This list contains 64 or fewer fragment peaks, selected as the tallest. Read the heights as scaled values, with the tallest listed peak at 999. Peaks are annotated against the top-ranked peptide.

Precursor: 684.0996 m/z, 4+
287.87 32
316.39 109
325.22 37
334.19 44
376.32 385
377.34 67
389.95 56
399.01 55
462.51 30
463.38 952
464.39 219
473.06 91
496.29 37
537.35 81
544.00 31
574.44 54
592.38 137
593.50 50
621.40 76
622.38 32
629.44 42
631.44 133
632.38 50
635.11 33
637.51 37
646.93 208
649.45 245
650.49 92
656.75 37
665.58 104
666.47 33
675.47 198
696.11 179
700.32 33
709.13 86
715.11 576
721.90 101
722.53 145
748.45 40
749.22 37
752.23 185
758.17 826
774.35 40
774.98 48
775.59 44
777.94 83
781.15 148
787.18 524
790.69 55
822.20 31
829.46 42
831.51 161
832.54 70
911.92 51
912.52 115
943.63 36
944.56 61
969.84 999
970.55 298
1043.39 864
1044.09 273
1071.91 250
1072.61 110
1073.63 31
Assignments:
376.32  y1
463.38  y2
592.38  y3
649.45  y4
325.22  y4++
621.40  b3
831.51  b5
944.56  b6
473.06  b6++
537.35  b7++
665.58  b9++
721.90  b10++
790.69  b11++
969.84  b14++
1043.39  b15++
1071.91  b16++
574.44  y3-H2O
631.44  y4-H2O
700.32  b4-H2O
377.34  y1 M+1
464.39  y2 M+1
593.50  y3 M+1
622.38  b3 M+1
650.49  y4 M+1
832.54  b5 M+1
Plausible peptides:
#1 (tmt)-DFEPILEQQIHQDDFGESK(tmt) | 0.99
PTMs: a TMT 6/10/11-plex tag on the N-terminus and a TMT 6/10/11-plex tag on K19
Molecular formula: C116[13C]8H187N27[15N]2O40
Monoisotopic mass: 2732.3699 Da
Intensity explained: 52%
Backbone bonds with an ion: 12 of 18
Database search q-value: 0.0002
Protein: Elongator complex protein 1 (ELP1, O95163)
Residues: 139-157

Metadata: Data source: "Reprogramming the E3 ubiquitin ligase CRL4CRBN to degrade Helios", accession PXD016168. Sample source (organism): Homo sapiens. Sample details: run type: fraction series; strain: Jurkat; material: cells; health: T-cell acute lymphoblastic leukemia cell line; time: 4 hours; tmt channels: vehicle (DMSO) x3, ALV1 1 µM, ALV2 1 µM; fraction: 24. The digest was prepared with trypsin. Note that the data were acquired on Orbitrap Fusion Lumos with CID fragmentation. Expect fragment mass errors of up to 0.5 m/z.